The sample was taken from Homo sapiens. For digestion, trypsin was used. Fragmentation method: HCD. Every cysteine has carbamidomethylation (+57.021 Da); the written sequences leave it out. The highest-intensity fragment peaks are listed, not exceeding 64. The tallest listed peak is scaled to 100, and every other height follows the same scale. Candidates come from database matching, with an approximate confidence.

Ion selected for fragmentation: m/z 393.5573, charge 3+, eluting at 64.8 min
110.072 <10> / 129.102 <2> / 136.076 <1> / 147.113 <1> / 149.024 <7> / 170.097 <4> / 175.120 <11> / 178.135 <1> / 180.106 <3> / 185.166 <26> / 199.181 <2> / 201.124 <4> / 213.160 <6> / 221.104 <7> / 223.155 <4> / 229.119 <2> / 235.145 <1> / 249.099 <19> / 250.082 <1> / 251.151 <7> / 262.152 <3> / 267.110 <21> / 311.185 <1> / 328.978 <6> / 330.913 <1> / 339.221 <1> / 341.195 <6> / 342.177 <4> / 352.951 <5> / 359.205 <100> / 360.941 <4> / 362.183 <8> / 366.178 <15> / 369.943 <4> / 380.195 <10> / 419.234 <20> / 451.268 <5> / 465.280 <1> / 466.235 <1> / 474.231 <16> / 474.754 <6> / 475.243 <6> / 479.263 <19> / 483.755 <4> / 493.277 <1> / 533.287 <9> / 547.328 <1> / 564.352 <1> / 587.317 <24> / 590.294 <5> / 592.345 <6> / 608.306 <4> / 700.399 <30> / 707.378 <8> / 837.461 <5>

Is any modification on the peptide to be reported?
No, none.

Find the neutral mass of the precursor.
1177.650 Da, where the mass equals 3 times (m/z − 1.00728).

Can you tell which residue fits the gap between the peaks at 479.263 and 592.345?
Measured gap 113.082 versus residue mass 113.084: a match to leucine or isoleucine (L/I).

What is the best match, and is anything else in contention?
1) LVEHLLDPSR: 0.99

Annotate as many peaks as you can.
{"175.120": "y1", "262.152": "y2", "359.205": "y3", "180.106": "y3²⁺", "474.231": "y4", "587.317": "y5", "700.399": "y6", "837.461": "y7", "419.234": "y7²⁺", "483.755": "y8²⁺", "533.287": "y9²⁺", "213.160": "b2", "479.263": "b4", "592.345": "b5", "341.195": "y3-H2O", "342.177": "y3-NH3", "474.754": "y8-H2O²⁺", "475.243": "y8-NH3²⁺", "185.166": "a2", "451.268": "a4", "564.352": "a5", "201.124": "int. VE-CO", "223.155": "int. HL-CO", "229.119": "int. VE", "249.099": "int. EH-H2O", "251.151": "int. HL", "267.110": "int. EH", "362.183": "int. EHL-H2O", "366.178": "int. VEH", "380.195": "int. EHL", "493.277": "int. EHLL", "110.072": "imm(H)"}

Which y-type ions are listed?
y1, y2, y3, y4, y5, y6, y7, y8 and y9.

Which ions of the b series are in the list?
b2, b4 and b5.

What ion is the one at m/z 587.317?
The ion observed at m/z 587.317 is y5. It represents the last 5 residues (LDPSR), charge 1+.